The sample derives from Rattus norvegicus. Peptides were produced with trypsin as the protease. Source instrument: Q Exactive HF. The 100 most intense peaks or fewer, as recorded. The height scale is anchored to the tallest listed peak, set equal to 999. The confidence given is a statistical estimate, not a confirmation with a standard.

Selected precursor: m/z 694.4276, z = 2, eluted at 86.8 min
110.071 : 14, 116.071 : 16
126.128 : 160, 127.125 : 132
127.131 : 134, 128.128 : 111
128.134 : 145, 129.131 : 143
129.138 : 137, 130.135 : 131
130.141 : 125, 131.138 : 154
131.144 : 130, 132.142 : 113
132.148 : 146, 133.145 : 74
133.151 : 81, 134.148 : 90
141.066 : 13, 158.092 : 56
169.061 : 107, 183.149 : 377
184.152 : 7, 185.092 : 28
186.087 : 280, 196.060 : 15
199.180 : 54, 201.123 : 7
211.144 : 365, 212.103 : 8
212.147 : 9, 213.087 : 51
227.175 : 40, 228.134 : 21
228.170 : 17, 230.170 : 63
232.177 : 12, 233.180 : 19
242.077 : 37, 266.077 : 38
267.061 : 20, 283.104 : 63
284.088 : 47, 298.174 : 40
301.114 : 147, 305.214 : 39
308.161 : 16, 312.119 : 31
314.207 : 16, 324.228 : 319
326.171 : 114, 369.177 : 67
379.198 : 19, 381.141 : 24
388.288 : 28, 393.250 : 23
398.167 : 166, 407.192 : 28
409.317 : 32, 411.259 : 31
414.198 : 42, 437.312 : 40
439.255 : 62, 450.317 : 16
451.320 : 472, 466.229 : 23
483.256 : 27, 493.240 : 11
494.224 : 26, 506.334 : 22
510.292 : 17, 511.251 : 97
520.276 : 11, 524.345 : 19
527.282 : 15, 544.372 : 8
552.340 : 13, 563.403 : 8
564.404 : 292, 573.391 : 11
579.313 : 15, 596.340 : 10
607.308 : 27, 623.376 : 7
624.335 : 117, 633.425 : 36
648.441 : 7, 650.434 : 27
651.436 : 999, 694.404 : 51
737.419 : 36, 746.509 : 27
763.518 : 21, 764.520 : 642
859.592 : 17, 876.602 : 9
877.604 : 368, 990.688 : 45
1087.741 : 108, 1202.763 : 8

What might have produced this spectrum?
NADPILISLK[TMTpro] 99%

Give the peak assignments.
  126.128 tag reporter
  127.125 tag reporter
  127.131 tag reporter
  128.128 tag reporter
  128.134 tag reporter
  129.131 tag reporter
  129.138 tag reporter
  130.135 tag reporter
  130.141 tag reporter
  131.138 tag reporter
  131.144 tag reporter
  132.142 tag reporter
  132.148 tag reporter
  133.145 tag reporter
  133.151 tag reporter
  134.148 tag reporter
  158.092 a(2)
  169.061 b(2)-NH3
  183.149 internal PI-CO
  184.152 internal PI-CO isotope
  185.092 internal DP-CO
  186.087 b(2)
  199.180 internal IL-CO
  201.123 internal IS
  211.144 internal PI
  212.147 internal PI isotope
  213.087 internal DP
  227.175 internal IL
  283.104 b(3)-H2O
  284.088 b(3)-NH3
  301.114 b(3)
  305.214 intact tag
  314.207 internal LIS
  324.228 internal PIL
  326.171 internal DPI
  381.141 b(4)-NH3
  398.167 b(4)
  437.312 internal PILI
  439.255 internal DPIL
  451.320 y(1)
  483.256 a(5)
  493.240 b(5)-H2O
  494.224 b(5)-NH3
  511.251 b(5)
  524.345 internal PILIS
  544.372 y(7)++
  564.404 y(2)
  596.340 a(6)
  607.308 b(6)-NH3
  624.335 b(6)
  633.425 y(3)-H2O
  651.436 y(3)
  737.419 b(7)
  746.509 y(4)-H2O
  764.520 y(4)
  859.592 y(5)-H2O
  877.604 y(5)
  990.688 y(6)
  1087.741 y(7)
  1202.763 y(8)

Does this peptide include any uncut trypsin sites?
It has none.

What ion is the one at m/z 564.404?
m/z 564.404: y(2), the last 2 residues (LK), charge 1+.